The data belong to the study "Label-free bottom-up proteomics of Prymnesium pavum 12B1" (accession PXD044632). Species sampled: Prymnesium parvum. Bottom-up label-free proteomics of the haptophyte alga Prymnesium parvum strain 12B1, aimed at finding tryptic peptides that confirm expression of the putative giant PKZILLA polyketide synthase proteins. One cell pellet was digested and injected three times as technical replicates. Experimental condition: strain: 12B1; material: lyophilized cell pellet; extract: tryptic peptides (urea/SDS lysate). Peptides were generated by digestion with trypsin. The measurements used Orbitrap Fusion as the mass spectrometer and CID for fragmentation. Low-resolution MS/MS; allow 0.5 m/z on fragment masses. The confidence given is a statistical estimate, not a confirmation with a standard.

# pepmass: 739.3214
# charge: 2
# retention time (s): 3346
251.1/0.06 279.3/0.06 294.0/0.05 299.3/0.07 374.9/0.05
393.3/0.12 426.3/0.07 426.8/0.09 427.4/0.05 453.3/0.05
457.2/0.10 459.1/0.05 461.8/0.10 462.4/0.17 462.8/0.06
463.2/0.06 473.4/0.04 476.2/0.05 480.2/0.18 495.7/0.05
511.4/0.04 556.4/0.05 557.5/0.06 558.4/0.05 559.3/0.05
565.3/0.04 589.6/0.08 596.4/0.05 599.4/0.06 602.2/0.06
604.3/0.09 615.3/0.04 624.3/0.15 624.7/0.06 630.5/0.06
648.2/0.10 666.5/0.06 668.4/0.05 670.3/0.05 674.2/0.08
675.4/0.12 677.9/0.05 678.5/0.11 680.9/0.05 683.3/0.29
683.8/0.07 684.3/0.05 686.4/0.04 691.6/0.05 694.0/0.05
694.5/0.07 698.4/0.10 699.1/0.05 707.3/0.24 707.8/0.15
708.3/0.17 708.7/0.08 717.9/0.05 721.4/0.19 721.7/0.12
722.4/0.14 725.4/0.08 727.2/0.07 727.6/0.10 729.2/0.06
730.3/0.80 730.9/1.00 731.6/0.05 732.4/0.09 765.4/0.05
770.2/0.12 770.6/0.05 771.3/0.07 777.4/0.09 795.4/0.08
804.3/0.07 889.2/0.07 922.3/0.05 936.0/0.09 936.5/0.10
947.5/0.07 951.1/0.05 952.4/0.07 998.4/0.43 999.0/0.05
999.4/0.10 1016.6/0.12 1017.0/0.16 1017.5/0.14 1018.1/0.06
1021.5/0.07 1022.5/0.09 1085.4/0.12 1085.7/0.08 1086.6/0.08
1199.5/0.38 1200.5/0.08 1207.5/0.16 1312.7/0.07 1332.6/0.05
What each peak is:
m/z 294.0: y2
m/z 457.2: y3
m/z 683.3: y5
m/z 770.2: y6
m/z 998.4: y8
m/z 1085.4: y9
m/z 1199.5: y10
m/z 393.3: b3
m/z 480.2: b4
m/z 708.3: b6
m/z 795.4: b7
m/z 1021.5: b9
m/z 559.3: b5-H2O
m/z 777.4: b7-H2O
m/z 251.1: a2
m/z 730.3: precursor-H2O++
m/z 1200.5: y10 isotope
Hits:
1. (fo)-HINSPMSPEYM(ox)K (prob. 0.80)
2. anything else (prob. 0.20)
Observed mass: 1476.628 Da